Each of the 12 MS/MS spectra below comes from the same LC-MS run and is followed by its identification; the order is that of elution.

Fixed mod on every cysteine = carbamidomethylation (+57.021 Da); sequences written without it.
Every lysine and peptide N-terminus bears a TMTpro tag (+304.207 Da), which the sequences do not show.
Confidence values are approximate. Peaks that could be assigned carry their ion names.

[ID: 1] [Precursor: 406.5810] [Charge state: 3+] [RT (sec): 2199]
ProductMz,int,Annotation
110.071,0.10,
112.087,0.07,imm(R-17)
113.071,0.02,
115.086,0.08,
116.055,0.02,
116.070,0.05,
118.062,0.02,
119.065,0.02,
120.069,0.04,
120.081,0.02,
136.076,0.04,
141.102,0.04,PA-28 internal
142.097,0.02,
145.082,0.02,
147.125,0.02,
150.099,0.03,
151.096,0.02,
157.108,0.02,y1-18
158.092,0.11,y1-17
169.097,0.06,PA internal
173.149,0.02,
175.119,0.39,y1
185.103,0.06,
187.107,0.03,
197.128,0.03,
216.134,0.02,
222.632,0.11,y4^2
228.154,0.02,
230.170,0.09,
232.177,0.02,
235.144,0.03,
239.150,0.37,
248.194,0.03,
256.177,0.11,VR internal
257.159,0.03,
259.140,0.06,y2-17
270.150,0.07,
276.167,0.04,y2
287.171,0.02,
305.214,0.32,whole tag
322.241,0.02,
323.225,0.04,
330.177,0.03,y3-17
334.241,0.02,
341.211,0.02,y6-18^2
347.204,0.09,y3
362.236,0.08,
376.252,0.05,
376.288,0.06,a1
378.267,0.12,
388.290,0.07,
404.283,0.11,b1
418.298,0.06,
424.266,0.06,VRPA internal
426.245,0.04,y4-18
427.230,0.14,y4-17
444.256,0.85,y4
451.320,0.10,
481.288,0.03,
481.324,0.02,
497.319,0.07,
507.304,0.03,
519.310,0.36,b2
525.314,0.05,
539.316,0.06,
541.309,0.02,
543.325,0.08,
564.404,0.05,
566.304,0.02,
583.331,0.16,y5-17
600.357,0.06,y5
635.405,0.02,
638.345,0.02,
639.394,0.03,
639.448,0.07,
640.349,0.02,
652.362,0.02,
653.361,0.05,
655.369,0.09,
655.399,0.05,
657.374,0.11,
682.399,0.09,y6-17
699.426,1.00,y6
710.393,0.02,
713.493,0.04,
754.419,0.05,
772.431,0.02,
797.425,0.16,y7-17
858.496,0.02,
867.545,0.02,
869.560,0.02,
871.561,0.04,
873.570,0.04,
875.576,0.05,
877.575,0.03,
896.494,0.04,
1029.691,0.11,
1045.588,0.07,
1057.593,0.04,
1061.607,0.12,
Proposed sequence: VDVRPATR
Estimated confidence: very high, 99%
Modifications: only the fixed ones | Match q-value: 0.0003 | Protein match: Cleavage and polyadenylation specificity factor subunit 7 (Cpsf7, Q8BTV2)

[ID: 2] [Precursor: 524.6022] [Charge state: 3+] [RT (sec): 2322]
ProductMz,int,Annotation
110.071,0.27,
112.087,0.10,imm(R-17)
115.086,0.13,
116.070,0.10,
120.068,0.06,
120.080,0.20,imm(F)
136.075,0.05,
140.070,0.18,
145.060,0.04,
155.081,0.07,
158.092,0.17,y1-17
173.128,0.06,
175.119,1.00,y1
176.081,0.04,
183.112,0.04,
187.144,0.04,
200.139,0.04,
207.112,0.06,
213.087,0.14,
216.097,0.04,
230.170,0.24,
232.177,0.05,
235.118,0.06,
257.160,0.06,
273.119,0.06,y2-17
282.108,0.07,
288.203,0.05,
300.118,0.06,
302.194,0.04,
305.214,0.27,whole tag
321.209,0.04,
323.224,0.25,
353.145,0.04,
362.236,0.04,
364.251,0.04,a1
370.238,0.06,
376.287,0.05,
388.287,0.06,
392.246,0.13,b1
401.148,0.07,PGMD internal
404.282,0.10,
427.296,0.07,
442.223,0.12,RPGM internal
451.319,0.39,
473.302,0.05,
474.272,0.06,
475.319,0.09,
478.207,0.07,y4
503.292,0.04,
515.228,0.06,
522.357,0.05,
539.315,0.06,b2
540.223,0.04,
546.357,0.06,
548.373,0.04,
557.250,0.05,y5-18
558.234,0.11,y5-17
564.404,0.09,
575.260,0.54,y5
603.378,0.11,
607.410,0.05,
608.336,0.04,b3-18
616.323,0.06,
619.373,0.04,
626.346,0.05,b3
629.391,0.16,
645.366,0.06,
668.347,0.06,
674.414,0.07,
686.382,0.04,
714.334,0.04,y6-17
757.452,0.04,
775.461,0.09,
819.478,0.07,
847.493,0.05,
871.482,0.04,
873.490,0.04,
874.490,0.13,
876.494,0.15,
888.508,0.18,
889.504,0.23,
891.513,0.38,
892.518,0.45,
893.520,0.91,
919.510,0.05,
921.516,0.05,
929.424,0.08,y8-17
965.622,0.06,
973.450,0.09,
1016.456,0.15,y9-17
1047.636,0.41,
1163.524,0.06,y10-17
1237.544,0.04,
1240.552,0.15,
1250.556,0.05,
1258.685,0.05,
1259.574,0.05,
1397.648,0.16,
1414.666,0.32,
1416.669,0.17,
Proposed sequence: SFSSQRPGMDR
Estimated confidence: high, 95%
Modifications: only the fixed ones | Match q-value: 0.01 | Protein match: Protein PRRC2A (Prrc2a, Q7TSC1)

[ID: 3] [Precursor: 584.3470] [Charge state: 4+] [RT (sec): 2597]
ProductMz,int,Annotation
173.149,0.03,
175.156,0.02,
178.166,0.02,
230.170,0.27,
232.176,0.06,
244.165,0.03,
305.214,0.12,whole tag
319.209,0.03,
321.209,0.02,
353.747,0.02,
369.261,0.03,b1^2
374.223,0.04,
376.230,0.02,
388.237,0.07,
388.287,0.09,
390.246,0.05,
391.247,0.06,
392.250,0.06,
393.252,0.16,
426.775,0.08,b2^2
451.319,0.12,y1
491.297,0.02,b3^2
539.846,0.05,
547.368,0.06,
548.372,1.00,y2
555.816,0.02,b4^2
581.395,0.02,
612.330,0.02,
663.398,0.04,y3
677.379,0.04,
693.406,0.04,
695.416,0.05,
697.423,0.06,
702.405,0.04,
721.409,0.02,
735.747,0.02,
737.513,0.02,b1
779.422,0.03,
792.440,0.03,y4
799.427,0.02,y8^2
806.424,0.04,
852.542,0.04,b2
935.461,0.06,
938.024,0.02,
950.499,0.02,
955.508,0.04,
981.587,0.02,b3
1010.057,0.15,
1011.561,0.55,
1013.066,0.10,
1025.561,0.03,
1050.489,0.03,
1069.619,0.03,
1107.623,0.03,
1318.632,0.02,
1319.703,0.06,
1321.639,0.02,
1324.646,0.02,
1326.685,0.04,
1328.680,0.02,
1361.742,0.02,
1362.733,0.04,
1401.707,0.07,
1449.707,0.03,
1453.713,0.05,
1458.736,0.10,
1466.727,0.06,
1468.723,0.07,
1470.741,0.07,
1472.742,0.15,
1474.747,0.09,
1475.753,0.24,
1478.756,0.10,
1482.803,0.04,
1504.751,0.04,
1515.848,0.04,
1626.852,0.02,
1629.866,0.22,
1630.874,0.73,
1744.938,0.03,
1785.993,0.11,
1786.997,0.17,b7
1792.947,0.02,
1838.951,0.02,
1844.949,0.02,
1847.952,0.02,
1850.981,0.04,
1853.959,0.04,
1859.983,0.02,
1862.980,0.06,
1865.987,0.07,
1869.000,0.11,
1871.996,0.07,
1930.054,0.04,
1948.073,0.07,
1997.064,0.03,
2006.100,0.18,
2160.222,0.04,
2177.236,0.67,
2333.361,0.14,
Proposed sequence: KDEEKEDPK
Estimated confidence: very high, 99%
Modifications: only the fixed ones | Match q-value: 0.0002 | Protein match: Nucleosome assembly protein 1-like 1 (Nap1l1, P28656)

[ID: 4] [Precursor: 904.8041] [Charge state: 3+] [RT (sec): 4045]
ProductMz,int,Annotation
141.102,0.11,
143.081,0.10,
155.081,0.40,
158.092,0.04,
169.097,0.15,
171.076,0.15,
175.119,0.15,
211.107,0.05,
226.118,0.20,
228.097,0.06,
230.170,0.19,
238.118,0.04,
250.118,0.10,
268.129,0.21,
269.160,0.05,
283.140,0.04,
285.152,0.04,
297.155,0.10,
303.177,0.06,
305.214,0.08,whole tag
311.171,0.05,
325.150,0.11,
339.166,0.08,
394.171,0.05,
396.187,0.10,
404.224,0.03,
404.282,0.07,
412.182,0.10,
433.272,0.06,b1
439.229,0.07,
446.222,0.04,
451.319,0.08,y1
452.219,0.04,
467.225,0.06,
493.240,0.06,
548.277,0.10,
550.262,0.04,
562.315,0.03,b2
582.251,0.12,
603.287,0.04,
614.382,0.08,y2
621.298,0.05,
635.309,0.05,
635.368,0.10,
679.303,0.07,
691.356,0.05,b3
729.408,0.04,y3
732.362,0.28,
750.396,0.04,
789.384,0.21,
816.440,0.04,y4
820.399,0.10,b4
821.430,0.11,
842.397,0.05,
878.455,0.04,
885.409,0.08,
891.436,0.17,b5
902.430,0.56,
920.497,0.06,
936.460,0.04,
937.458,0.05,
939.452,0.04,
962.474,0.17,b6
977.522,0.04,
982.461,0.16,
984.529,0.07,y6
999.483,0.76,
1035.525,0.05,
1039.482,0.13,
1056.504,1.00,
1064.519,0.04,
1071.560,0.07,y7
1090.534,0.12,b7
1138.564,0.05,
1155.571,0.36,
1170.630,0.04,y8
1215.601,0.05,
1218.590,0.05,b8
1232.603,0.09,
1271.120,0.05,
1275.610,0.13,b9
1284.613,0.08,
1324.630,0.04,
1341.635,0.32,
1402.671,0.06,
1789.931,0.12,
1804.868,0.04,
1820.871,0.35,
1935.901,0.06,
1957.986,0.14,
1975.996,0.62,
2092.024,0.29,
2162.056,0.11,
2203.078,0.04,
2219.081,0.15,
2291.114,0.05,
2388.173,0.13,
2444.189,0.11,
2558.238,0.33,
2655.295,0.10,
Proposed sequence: QEEEAAQQGPAVVSPASDYK
Estimated confidence: high, 90%
Modifications: only the fixed ones | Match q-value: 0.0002 | Protein match: Sperm-associated antigen 7 (Spag7, Q7TNE3)

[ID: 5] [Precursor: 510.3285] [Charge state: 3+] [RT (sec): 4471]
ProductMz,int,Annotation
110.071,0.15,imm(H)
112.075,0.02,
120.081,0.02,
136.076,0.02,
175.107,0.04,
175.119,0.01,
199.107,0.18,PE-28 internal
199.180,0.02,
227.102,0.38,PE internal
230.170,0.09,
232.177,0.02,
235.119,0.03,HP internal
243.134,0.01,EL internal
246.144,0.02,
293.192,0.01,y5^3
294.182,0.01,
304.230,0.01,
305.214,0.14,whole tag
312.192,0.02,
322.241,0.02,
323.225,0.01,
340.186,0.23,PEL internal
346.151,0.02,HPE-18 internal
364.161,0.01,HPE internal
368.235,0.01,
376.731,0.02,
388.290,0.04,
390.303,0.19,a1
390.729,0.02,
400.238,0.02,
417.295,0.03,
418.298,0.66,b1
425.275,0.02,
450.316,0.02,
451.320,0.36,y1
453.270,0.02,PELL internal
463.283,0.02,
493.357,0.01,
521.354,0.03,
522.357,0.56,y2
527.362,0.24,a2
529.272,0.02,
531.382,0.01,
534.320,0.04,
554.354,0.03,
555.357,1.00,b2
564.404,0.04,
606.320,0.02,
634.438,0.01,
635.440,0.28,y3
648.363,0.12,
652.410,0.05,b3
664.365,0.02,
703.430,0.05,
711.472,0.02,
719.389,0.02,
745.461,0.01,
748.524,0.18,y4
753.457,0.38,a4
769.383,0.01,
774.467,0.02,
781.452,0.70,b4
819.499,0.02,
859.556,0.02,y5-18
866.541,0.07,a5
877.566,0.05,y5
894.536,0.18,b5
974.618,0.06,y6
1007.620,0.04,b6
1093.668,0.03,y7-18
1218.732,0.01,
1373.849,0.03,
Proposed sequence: IHPELLAK
Estimated confidence: very high, 99%
Modifications: only the fixed ones | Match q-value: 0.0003

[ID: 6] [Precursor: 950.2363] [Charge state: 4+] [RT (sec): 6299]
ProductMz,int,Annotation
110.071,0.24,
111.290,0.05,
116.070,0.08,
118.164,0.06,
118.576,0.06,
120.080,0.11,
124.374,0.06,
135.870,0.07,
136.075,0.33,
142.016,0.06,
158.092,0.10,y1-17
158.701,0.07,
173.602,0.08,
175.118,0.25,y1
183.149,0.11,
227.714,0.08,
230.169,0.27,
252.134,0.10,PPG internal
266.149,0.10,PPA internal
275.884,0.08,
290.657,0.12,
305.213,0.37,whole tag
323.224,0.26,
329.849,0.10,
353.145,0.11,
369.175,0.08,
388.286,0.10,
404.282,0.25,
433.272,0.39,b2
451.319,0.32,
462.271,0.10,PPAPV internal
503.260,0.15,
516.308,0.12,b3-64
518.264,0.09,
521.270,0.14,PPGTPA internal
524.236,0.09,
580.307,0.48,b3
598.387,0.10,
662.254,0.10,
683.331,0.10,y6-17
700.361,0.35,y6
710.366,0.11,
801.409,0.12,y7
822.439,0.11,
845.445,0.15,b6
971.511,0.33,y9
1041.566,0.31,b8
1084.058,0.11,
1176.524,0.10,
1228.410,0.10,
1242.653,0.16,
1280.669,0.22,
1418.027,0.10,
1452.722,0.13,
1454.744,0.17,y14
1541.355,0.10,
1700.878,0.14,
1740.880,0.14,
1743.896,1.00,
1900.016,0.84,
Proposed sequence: GAM[+15.9949]PPAPVPPGTPAPPGPATMMPDGTLGLTPPTTER
Estimated confidence: high, 90%
Modifications: oxidation on M3 | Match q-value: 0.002 | Protein match: Non-POU domain-containing octamer-binding protein (Nono, Q99K48)

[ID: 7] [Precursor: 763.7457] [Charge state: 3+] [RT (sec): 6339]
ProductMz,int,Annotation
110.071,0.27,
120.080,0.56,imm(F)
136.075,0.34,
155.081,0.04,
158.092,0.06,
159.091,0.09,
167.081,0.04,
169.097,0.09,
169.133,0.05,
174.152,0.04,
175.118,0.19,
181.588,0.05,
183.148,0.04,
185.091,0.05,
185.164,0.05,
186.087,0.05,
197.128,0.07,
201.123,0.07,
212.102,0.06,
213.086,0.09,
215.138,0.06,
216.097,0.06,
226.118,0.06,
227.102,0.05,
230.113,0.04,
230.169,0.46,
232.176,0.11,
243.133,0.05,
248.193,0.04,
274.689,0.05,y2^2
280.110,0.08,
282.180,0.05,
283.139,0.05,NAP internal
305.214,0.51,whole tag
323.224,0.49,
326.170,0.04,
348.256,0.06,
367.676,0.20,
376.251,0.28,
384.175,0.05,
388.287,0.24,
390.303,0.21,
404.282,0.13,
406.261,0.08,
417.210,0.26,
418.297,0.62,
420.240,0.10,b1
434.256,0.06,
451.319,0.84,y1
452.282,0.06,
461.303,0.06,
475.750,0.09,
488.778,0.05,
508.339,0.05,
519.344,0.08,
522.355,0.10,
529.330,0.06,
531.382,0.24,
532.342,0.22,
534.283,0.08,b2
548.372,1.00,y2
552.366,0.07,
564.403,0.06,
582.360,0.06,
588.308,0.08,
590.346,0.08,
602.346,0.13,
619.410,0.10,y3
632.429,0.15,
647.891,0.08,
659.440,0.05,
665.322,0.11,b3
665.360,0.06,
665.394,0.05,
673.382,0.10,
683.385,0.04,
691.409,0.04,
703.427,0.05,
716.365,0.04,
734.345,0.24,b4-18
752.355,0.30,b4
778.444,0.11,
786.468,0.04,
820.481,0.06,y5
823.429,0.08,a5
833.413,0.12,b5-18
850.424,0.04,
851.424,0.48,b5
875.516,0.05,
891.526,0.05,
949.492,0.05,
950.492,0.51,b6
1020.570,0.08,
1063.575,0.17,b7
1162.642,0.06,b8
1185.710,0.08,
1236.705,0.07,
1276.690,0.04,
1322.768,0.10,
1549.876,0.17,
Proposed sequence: DNMSVVLVCFSNAPK
Estimated confidence: very high, 99%
Modifications: only the fixed ones | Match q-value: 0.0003 | Protein match: Protein phosphatase 1B (Ppm1b, P36993)

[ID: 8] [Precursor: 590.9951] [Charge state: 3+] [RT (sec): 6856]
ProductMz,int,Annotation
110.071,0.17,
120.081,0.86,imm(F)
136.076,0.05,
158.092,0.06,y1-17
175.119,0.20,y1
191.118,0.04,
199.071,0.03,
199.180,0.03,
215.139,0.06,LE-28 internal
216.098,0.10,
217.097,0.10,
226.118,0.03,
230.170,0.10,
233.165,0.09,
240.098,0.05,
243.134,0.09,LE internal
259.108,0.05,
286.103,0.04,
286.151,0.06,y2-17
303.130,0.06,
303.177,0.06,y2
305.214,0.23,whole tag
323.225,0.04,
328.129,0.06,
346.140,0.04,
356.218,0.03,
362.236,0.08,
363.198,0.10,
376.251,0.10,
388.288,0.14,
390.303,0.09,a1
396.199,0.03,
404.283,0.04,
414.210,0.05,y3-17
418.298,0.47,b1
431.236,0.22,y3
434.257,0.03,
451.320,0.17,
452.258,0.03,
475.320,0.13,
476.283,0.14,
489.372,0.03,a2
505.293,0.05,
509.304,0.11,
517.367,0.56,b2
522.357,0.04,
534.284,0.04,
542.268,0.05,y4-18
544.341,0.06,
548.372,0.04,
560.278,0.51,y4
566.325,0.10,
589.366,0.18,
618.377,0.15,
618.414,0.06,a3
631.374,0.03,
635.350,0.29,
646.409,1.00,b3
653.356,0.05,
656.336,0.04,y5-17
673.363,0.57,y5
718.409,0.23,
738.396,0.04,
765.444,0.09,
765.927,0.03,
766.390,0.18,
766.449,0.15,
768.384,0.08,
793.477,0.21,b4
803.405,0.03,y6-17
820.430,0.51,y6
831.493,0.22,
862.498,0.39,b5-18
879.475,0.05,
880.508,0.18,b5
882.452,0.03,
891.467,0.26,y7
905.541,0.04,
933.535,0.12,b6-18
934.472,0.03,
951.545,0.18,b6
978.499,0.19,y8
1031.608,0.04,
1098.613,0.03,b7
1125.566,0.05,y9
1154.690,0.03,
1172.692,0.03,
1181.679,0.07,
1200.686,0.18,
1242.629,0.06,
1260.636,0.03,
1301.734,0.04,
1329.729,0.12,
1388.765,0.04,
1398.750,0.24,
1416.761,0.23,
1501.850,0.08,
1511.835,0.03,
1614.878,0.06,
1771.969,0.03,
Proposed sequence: LVEFSAFLEQQR
Estimated confidence: very high, 99%
Modifications: only the fixed ones | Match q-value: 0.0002 | Protein match: Transcriptional enhancer factor TEF-1 (Tead1, P30051)

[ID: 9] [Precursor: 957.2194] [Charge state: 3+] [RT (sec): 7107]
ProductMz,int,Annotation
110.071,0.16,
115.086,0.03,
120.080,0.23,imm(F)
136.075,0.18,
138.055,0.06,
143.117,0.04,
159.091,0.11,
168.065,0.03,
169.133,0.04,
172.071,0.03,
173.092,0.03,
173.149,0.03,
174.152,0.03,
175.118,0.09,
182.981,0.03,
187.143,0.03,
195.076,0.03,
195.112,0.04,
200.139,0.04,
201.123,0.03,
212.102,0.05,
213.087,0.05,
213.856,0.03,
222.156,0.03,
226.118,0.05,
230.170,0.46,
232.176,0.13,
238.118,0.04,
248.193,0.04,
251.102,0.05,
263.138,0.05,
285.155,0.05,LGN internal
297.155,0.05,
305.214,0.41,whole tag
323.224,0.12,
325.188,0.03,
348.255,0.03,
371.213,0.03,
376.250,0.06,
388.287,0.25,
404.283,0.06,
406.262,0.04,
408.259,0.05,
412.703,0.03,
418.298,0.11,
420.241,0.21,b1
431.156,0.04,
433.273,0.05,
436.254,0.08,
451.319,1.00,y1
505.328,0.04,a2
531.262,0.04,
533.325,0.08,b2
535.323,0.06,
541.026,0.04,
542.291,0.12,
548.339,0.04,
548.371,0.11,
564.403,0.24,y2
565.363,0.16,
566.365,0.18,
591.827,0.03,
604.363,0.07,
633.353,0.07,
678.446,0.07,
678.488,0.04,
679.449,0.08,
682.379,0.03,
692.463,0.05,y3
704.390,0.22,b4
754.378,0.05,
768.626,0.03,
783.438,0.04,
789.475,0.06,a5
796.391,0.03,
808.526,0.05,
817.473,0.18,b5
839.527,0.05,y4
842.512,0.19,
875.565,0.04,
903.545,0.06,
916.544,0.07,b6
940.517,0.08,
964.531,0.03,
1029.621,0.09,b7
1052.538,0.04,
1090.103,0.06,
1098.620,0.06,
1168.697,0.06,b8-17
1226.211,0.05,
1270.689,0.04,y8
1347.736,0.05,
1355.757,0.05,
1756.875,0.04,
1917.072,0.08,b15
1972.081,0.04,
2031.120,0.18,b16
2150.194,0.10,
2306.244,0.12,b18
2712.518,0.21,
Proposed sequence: DLGNLVLRPFGLSTENFQIK
Estimated confidence: very high, 99%
Modifications: only the fixed ones | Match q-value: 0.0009 | Protein match: Tetratricopeptide repeat protein 1 (Ttc1, Q91Z38)

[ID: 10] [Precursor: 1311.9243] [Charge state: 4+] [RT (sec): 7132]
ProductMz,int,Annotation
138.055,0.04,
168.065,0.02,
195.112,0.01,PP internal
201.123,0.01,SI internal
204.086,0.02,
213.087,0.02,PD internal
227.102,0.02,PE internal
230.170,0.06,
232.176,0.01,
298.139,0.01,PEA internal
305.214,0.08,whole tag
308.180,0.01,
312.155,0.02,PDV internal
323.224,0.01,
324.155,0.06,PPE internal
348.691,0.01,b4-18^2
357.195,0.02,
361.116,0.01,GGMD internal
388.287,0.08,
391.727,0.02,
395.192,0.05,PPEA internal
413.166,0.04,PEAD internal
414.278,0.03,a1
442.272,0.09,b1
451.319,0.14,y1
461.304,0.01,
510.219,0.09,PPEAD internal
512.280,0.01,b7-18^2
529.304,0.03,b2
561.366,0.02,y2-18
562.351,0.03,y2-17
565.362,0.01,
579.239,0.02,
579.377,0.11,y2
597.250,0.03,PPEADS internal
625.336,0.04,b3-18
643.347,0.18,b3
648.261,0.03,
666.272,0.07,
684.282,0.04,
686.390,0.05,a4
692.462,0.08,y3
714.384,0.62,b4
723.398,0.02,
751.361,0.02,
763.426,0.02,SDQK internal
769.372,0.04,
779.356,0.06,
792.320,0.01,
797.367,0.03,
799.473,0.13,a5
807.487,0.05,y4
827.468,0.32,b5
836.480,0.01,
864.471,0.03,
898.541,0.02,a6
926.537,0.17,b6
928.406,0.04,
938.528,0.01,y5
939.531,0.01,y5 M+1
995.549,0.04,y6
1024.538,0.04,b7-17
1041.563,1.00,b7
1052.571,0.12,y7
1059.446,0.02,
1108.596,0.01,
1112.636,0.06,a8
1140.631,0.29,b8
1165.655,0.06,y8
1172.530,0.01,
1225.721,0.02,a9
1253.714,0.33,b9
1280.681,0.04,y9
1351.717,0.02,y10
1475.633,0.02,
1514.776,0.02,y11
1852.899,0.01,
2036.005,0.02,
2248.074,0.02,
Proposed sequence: HSNALVDVLPPEADSSIMMLTSDQKPDVMYADIGGMDIQK
Estimated confidence: very high, 99%
Modifications: only the fixed ones | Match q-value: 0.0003 | Protein match: 26S proteasome regulatory subunit 6B (Psmc4, P54775)

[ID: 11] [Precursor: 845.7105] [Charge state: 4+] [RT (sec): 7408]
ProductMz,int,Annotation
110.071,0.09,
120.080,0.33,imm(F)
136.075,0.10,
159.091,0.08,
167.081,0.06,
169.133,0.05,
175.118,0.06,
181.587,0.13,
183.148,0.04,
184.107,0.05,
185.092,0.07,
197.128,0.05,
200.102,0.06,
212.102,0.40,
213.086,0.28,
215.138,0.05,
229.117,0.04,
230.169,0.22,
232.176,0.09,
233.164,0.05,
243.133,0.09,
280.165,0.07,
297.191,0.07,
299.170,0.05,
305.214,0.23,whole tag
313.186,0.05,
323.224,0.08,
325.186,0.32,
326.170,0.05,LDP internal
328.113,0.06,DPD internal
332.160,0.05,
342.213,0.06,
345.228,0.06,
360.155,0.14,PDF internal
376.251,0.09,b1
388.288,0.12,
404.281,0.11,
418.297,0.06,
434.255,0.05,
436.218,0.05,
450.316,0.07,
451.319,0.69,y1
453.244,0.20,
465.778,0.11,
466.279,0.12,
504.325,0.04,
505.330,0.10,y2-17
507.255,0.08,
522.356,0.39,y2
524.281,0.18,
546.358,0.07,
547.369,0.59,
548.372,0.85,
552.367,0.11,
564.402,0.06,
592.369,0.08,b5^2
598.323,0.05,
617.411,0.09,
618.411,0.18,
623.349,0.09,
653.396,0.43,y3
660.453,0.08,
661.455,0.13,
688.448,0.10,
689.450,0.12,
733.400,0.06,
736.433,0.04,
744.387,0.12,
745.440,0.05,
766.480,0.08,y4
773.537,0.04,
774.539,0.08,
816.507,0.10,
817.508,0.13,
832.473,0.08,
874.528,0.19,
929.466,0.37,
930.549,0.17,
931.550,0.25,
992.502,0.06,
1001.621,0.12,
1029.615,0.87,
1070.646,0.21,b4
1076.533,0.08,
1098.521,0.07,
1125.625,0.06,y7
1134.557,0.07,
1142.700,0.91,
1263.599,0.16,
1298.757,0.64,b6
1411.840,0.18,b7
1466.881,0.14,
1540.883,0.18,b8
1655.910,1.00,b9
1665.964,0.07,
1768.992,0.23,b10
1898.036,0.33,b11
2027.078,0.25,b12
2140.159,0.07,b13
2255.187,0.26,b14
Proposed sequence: AFKDIDIEDLEELDPDFIMAK
Estimated confidence: very high, 99%
Modifications: only the fixed ones | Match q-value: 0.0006 | Protein match: Eukaryotic translation initiation factor 3 subunit A (Eif3a, P23116)

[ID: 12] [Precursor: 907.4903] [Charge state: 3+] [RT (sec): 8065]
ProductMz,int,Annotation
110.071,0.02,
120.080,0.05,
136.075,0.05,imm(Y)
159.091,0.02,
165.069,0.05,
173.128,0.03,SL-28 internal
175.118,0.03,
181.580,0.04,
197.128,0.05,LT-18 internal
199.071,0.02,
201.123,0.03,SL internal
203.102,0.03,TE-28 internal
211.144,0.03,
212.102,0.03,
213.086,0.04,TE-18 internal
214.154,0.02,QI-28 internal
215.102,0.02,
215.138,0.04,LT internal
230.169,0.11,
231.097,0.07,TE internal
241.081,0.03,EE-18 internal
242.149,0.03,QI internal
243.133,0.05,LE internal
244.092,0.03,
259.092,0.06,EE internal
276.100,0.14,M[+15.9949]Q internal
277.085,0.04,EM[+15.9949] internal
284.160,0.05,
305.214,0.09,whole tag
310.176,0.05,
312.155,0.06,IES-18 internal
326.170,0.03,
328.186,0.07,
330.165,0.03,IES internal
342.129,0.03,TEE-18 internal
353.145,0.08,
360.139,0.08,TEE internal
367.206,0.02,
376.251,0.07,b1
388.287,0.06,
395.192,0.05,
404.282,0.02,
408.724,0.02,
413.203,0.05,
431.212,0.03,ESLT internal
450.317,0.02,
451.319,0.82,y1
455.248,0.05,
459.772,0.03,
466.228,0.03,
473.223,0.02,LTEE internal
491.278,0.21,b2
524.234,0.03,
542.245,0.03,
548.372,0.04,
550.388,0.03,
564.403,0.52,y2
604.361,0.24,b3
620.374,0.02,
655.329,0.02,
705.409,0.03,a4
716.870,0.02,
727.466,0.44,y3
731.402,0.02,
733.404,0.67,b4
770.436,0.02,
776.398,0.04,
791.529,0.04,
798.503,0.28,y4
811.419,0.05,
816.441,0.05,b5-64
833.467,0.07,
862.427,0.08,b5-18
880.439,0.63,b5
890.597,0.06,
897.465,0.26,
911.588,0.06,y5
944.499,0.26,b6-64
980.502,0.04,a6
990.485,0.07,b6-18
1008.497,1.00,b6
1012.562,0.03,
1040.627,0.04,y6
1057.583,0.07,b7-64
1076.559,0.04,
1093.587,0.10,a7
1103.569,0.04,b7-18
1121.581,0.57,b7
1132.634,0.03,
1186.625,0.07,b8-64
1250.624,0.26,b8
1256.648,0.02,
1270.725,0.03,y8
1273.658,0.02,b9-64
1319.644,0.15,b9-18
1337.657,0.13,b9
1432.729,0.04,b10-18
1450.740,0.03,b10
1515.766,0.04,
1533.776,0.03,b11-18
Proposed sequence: ADLEM[+15.9949]QIESLTEELAYLK
Estimated confidence: very high, 99%
Modifications: oxidation on M5 | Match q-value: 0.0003 | Protein match: Keratin, type I cytoskeletal 10 (KRT10, P13645)

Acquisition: Biological source: Mus musculus. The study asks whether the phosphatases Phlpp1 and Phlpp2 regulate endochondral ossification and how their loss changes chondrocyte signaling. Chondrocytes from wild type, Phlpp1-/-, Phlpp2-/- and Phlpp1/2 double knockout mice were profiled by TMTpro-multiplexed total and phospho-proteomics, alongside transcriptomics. Cleavage enzyme: trypsin. Source instrument: Orbitrap Fusion Lumos.